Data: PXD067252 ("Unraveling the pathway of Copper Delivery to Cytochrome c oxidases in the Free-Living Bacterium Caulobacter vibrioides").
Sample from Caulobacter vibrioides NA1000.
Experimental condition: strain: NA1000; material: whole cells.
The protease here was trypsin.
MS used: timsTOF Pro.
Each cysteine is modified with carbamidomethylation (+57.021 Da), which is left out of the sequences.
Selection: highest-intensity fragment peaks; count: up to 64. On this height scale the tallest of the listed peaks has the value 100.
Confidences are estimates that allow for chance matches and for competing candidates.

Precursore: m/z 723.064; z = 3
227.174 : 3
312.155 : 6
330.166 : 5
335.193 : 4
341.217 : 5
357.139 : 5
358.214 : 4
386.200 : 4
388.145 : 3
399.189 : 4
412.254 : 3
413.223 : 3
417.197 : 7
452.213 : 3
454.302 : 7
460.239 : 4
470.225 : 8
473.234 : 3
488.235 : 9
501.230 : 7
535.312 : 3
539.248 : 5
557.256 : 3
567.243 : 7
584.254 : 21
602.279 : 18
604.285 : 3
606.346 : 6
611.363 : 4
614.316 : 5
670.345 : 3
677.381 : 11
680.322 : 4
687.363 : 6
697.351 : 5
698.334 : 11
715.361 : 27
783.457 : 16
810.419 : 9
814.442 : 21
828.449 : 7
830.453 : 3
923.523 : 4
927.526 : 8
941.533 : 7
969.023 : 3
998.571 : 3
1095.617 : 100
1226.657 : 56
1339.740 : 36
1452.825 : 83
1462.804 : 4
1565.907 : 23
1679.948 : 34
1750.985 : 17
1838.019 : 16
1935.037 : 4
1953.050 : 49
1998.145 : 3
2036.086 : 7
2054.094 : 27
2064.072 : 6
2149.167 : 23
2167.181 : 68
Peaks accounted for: 335.193 is y3+ +STK; 535.312 is y5+ +SI; 606.346 is y6+ +A; 677.381 is y7+ +A; 814.442 is y8+ +H; 927.526 is y9+ +I; 998.571 is y10+ +A; 1095.617 is y11+ +P; 1226.657 is y12+ +M; 1339.740 is y13+ +I; 1452.825 is y14+ +L; 1565.907 is y15+ +I; 783.457 is y15++; 1679.948 is y16+ +N; 1750.985 is y17+ +A; 1838.019 is y18+ +S; 1953.050 is y19+ +D; 2054.094 is y20+ +T; 330.166 is b3+ +LTD; 417.197 is b4+ +S; 488.235 is b5+ +A; 602.279 is b6+ +N; 715.361 is b7+ +I; 828.449 is b8+ +L; 941.533 is b9+ +I; 1935.037 is y19-H2O+; 2036.086 is y20-H2O+; 312.155 is b3-H2O+; 399.189 is b4-H2O+; 470.225 is b5-H2O+; 697.351 is b7-H2O+; 698.334 is b7-NH3+; 923.523 is b9-H2O+; 460.239 is a5+; 687.363 is a7+; 2167.181 is precursor+; 227.174 is int IL; 341.217 is int NIL; 358.214 is int LIM; 386.200 is int SANI; 388.145 is int DSAN; 412.254 is int ANIL; 413.223 is int IMPA; 454.302 is int NILI
Peptide call: LTDSANILIMPAIHAASISTK
Est. probability: 0.99
Also possible: n/a
Elemental formula: C95H163N25O30S
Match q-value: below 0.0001
From protein: NADP-dependent malic enzyme (CCNA_03663, A0A0H3CFK2)
Protein's organism: Caulobacter vibrioides